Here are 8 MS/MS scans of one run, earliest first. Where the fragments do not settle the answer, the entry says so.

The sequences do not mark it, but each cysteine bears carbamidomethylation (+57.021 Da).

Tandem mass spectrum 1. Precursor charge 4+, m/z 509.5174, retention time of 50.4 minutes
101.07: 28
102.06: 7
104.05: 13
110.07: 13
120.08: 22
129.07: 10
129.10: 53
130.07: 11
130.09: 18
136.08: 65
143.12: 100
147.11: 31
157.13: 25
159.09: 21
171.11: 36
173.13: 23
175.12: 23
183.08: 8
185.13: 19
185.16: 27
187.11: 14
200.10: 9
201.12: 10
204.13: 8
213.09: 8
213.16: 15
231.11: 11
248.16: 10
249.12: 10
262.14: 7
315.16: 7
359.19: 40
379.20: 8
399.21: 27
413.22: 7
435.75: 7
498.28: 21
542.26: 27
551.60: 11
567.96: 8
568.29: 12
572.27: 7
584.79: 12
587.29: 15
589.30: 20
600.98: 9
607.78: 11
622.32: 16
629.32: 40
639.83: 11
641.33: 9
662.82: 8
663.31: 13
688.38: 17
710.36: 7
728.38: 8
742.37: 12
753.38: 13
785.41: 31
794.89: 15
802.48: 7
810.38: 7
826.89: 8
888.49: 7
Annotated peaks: 147.11 [y1], 262.14 [y2], 359.19 [y3], 587.29 [y5], 584.79 [y11++], 641.33 [y12++], 753.38 [y14++], 826.89 [y15++], 551.60 [y15+++], 589.30 [y16+++], 622.32 [y17+++], 171.11 [b2], 129.10 [y1-H2O], 130.09 [y1-NH3], 794.89 [y15-CH4SO++], 143.12 [a2], 104.05 [imm M], 110.07 [imm H]
Proposed peptide: AVVLM(+15.99)SHLGRPDGVPMPDK
Chance of being right: 85%
Next best: SVVLMSHLGRPDGVPMPDK [15%]
Calculated mass: 2034.0391 Da
Precursor neutral mass: 2034.040 Da
Order not shown by the fragments: A1-V2, S6-H7, G9-V14, P15-M16

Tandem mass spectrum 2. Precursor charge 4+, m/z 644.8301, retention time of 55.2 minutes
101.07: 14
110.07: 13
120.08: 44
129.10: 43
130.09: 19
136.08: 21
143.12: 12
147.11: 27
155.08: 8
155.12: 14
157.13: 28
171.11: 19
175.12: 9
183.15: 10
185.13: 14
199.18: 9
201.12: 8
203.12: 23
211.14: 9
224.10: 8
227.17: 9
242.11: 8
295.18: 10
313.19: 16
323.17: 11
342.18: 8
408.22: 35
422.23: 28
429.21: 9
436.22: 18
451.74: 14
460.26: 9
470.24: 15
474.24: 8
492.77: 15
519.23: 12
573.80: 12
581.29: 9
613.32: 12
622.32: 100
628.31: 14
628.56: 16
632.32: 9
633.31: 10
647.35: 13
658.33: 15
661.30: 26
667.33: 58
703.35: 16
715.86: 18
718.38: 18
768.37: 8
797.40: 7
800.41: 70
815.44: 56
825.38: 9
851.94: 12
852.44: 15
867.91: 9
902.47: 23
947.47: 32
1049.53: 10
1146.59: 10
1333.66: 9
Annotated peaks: 147.11 [y1], 647.35 [y5], 718.38 [y6], 815.44 [y7], 408.22 [y7++], 902.47 [y8], 451.74 [y8++], 1049.53 [y9], 1146.59 [y10], 573.80 [y10++], 622.32 [y11++], 171.11 [b2], 661.30 [b6], 436.22 [b8++], 492.77 [b9++], 1333.66 [b12], 667.33 [b12++], 715.86 [b13++], 129.10 [y1-H2O], 130.09 [y1-NH3], 613.32 [y11-H2O++], 658.33 [b12-H2O++], 143.12 [a2], 633.31 [a6], 183.15 [int(PL-CO)], 199.18 [int(LL-CO)], 211.14 [int(PL)], 227.17 [int(LL)], 342.18 [int(PPF)], 429.21 [int(PPFS)], 110.07 [imm H], 120.08 [imm F]
Proposed peptide: VATHDHPLLFSDPPFSPATNREK
Chance of being right: 99%
Calculated mass: 2575.2819 Da
Precursor neutral mass: 2575.291 Da
Order not shown by the fragments: V1-A2, T3-H6, P7-L8, F10-D12, T19-E22

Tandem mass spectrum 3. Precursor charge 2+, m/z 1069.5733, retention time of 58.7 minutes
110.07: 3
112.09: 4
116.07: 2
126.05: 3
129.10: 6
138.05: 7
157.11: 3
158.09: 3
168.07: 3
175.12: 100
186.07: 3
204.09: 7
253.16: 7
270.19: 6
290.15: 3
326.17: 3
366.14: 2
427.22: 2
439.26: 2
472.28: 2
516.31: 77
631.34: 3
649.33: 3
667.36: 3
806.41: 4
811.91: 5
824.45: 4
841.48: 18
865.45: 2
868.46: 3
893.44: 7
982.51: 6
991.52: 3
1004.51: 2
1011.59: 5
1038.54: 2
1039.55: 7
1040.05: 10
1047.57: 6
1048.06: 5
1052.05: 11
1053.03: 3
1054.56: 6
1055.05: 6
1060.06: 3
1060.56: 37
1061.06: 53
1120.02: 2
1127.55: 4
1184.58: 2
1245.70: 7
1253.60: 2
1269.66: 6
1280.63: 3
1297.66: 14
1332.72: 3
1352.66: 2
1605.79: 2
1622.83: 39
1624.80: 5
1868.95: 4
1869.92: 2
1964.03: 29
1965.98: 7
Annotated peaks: 175.12 [y1], 290.15 [y2], 516.31 [y4], 631.34 [y5], 841.48 [y7], 1011.59 [y9], 1245.70 [y11], 1332.72 [y12], 1868.95 [y17], 270.19 [b2], 806.41 [b7], 893.44 [b8], 1127.55 [b10], 1184.58 [b11], 1297.66 [b12], 649.33 [b12++], 1622.83 [b15], 811.91 [b15++], 868.46 [b16++], 1964.03 [b18], 982.51 [b18++], 157.11 [y1-H2O], 158.09 [y1-NH3], 824.45 [y7-NH3], 1004.51 [y18-NH3++], 253.16 [b2-NH3], 1280.63 [b12-NH3], 1605.79 [b15-NH3], 865.45 [a8], 1060.56 [precursor-H2O++], 1061.06 [precursor-NH3++], 326.17 [int(PID)], 439.26 [int(IPID)], 667.36 [int(PIDLLD)], 110.07 [imm H], 112.09 [imm R-NH3]
Proposed peptide: IRGTSYQSPHGIPIDLLDR
Chance of being right: 99%
Calculated mass: 2137.1280 Da
Precursor neutral mass: 2137.132 Da
Order not shown by the fragments: I1-R2, G3-Q7, P9-H10, P13-I14

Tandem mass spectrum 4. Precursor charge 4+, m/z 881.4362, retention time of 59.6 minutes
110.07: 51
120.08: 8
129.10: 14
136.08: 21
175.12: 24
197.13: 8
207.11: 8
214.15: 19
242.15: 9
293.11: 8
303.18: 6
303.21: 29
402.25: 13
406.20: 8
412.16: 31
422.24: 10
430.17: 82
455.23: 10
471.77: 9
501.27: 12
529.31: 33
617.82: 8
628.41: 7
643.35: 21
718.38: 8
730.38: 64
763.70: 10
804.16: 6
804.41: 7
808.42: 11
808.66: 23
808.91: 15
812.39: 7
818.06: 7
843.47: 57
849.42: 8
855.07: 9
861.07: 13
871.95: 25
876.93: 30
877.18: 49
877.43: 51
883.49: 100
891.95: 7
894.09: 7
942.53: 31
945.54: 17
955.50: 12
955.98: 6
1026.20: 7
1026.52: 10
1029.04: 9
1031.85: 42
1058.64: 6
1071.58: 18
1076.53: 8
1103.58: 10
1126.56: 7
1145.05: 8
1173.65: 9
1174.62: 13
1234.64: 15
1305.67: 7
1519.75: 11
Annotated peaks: 175.12 [y1], 303.21 [y2], 529.31 [y4], 643.35 [y5], 730.38 [y6], 843.47 [y7], 422.24 [y7++], 942.53 [y8], 471.77 [y8++], 1071.58 [y9], 1234.64 [y10], 617.82 [y10++], 1305.67 [y11], 955.50 [y16++], 1029.04 [y17++], 1031.85 [y27+++], 293.11 [b2], 430.17 [b3], 1145.05 [b20++], 763.70 [b20+++], 818.06 [b21+++], 861.07 [b22+++], 894.09 [b23+++], 412.16 [b3-H2O], 876.93 [precursor-H2O++++], 877.18 [precursor-NH3++++], 455.23 [int(PDKN)], 110.07 [imm H], 120.08 [imm F], 136.08 [imm Y], 877.43 [precursor-NH3++++ isotope]
Proposed peptide: EYHPDKNPNAGDKFKEISFAYEVLSNPEKR
Chance of being right: 90%
Calculated mass: 3521.7215 Da
Precursor neutral mass: 3521.716 Da
Order not shown by the fragments: E1-Y2, P4-K13, K15-F19, P27-E28

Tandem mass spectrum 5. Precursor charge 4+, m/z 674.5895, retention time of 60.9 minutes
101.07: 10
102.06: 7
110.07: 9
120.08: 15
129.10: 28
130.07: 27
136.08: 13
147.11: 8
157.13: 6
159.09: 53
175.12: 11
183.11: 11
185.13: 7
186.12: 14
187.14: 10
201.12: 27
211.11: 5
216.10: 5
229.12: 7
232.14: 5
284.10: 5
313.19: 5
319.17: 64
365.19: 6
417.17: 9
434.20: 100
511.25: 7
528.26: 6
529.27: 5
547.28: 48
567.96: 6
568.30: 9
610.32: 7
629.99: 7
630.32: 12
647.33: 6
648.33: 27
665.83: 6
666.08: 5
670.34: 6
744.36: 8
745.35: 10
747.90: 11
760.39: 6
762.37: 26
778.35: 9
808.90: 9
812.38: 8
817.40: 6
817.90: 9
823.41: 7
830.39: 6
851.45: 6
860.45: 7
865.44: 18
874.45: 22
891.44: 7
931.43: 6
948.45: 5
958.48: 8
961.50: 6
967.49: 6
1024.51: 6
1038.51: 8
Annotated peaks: 175.12 [y1], 232.14 [y2], 319.17 [y3], 434.20 [y4], 547.28 [y5], 648.33 [y6], 762.37 [y7], 948.45 [y8], 229.12 [b2], 830.39 [b8], 817.90 [b14++], 874.45 [b15++], 967.49 [b16++], 1024.51 [b17++], 417.17 [y4-NH3], 630.32 [y6-H2O], 744.36 [y7-H2O], 745.35 [y7-NH3], 931.43 [y8-NH3], 860.45 [y14-NH3++], 211.11 [b2-H2O], 511.25 [b5-H2O], 610.32 [b6-H2O], 812.38 [b8-H2O], 808.90 [b14-H2O++], 865.44 [b15-H2O++], 958.48 [b16-H2O++], 102.06 [a1], 201.12 [a2], 186.12 [int(GK)], 216.10 [int(NT)], 136.08 [imm Y], 159.09 [imm W]
Proposed peptide: EVGKDVSDEKLRDYIWNTLN(+0.98)SGR
Chance of being right: 99%
Calculated mass: 2694.3249 Da
Precursor neutral mass: 2694.329 Da
Order not shown by the fragments: E1-V2, G3-D8, E9-Y14

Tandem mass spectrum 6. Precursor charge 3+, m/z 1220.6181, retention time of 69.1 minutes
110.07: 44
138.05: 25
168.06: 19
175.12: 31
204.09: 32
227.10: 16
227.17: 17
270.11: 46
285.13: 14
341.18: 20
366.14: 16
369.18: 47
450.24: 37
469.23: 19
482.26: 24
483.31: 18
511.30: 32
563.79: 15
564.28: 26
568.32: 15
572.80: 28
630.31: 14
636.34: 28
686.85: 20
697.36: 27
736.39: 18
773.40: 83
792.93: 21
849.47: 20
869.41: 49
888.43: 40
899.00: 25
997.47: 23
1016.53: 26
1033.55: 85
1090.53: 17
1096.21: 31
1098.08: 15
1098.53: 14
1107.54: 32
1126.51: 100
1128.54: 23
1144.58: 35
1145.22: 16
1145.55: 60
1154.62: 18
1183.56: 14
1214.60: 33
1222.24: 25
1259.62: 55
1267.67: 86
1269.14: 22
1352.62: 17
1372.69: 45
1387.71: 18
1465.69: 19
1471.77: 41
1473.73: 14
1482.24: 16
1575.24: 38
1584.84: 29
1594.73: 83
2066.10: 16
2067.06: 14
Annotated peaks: 175.12 [y1], 450.24 [y3], 636.34 [y5], 773.40 [y6], 888.43 [y7], 1016.53 [y8], 1144.58 [y9], 572.80 [y9++], 1259.62 [y10], 630.31 [y10++], 1372.69 [y11], 686.85 [y11++], 1471.77 [y12], 736.39 [y12++], 1584.84 [y13], 792.93 [y13++], 849.47 [y14++], 899.00 [y15++], 2066.10 [y18], 1033.55 [y18++], 1098.08 [y19++], 1154.62 [y20++], 1267.67 [y22++], 1482.24 [y26++], 1096.21 [y29+++], 227.17 [b2], 511.30 [b4], 568.32 [b5], 697.36 [b6], 869.41 [b8], 997.47 [b9], 1126.51 [b10], 1352.62 [b12], 1465.69 [b13], 1594.73 [b14], 563.79 [y9-H2O++], 564.28 [y9-NH3++], 1387.71 [y24-NH3++], 1473.73 [y26-NH3++], 1214.60 [precursor-H2O+++], 227.10 [int(EP)], 270.11 [int(PGD)], 285.13 [int(FH)], 369.18 [int(PGDV)], 469.23 [int(EPEL)], 482.26 [int(PGDVI)], 110.07 [imm H]
Proposed peptide: ILFHGEGDQEPELEPGDVIIVLDQKDHSVFQR
Chance of being right: 99%
Calculated mass: 3658.8267 Da
Precursor neutral mass: 3658.832 Da
Order not shown by the fragments: G7-D8, P11-E12, P15-D17, S28-V29, F30-Q31

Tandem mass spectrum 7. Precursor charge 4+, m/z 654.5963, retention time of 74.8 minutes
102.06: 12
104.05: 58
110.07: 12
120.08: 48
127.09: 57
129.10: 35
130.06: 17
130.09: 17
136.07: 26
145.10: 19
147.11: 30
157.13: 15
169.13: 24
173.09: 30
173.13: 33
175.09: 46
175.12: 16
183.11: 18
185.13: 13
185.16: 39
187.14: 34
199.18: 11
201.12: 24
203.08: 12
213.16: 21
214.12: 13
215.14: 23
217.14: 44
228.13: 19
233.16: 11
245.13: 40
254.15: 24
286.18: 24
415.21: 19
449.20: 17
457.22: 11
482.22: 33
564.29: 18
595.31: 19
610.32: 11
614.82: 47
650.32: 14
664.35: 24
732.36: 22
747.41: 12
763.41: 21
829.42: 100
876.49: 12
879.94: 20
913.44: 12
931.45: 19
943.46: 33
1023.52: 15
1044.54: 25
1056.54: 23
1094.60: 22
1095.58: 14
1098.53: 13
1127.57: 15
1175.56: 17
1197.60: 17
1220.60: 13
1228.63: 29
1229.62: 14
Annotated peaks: 147.11 [y1], 482.22 [y4], 595.31 [y5], 732.36 [y6], 829.42 [y7], 415.21 [y7++], 943.46 [y8], 1056.54 [y9], 1127.57 [y10], 564.29 [y10++], 1228.63 [y11], 614.82 [y11++], 664.35 [y12++], 228.13 [b2], 931.45 [b8], 1044.54 [b9], 1175.56 [b10], 129.10 [y1-H2O], 130.09 [y1-NH3], 913.44 [b8-H2O], 457.22 [b8-H2O++], 145.10 [int(TA-CO)], 157.13 [int(AL-CO)], 173.09 [int(TA)], 173.13 [int(SL-CO)], 183.11 [int(SL-H2O)], 185.13 [int(AL)], 185.16 [int(LV-CO)], 201.12 [int(SL)], 213.16 [int(LV)], 217.14 [int(LM-CO)], 245.13 [int(LM)], 286.18 [int(TAL)], 449.20 [int(IGYD)], 102.06 [imm E], 104.05 [imm M], 110.07 [imm H], 136.07 [imm Y]
Proposed peptide: INKLMN(+0.98)ESLMLVTALNPHIGYDK
Chance of being right: 90%
Next best: IN(+0.98)KLMNESLMLVTALNPHIGYDK [10%]
Calculated mass: 2614.3499 Da
Precursor neutral mass: 2614.356 Da
Order not shown by the fragments: I1-N2, K3-S8, G20-D22

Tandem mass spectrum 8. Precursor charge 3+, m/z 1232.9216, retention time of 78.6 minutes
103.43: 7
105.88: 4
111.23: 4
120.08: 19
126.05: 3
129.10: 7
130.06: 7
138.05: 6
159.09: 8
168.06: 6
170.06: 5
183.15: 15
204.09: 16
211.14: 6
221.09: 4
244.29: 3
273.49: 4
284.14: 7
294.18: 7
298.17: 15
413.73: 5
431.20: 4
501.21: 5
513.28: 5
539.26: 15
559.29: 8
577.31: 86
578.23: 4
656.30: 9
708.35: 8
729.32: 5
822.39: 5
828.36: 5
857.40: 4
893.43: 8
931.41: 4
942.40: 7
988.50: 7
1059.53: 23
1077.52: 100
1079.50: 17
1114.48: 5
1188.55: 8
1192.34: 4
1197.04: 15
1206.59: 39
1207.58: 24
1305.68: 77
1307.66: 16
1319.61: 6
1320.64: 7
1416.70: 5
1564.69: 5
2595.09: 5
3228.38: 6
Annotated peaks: 294.18 [y2], 577.31 [y4], 708.35 [y5], 822.39 [y6], 893.43 [y7], 1077.52 [y9], 539.26 [y9++], 1319.61 [y23++], 988.50 [b9], 1059.53 [b10], 1206.59 [b11], 1305.68 [b12], 129.10 [y1-H2O], 1188.55 [y10-H2O], 559.29 [b5-NH3], 183.15 [int(PI-CO)], 211.14 [int(PI)], 221.09 [int(GY)], 284.14 [int(PW)], 298.17 [int(PIS)], 431.20 [int(PWF)], 501.21 [int(PSANM)], 656.30 [int(PISGWN(+0.98))], 120.08 [imm F], 159.09 [imm W]
Proposed peptide: KIGYNPDTVAFVPISGWN(+0.98)GDNMLEPSANMPWFK
Chance of being right: 70%
Next best: KIGYNPDTVAFVPISGWNGDN(+0.98)MLEPSANMPWFK [15%]
Precursor neutral mass: 3695.743 Da

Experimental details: Species: Homo sapiens. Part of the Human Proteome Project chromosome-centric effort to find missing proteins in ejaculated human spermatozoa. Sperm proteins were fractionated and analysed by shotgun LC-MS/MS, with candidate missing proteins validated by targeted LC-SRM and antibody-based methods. Sample details: material: ejaculated spermatozoa. Peptides were generated by digestion with trypsin. The method of fragmentation was HCD.